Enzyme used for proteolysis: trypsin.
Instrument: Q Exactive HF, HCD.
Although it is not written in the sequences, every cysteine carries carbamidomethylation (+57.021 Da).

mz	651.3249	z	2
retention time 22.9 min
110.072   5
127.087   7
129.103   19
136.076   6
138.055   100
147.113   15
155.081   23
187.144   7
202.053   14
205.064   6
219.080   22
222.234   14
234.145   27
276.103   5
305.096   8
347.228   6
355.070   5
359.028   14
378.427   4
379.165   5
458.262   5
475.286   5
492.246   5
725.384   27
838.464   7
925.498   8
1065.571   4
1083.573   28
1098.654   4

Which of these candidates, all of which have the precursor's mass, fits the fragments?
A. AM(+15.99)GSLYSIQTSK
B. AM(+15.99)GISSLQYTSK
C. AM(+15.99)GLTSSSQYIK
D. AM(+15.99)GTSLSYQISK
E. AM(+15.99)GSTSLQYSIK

(D)

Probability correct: 0.99
Marked peaks: 147.113 -> y1; 234.145 -> y2; 347.228 -> y3; 475.286 -> y4; 725.384 -> y6; 838.464 -> y7; 925.498 -> y8; 1083.573 -> y10; 219.080 -> b2; 276.103 -> b3; 129.103 -> y1-H2O; 458.262 -> y4-NH3; 1065.571 -> y10-H2O; 155.081 -> b2-CH4SO; 205.064 -> int(M(+15.99)G); 492.246 -> int(LSYQ); 136.076 -> imm(Y)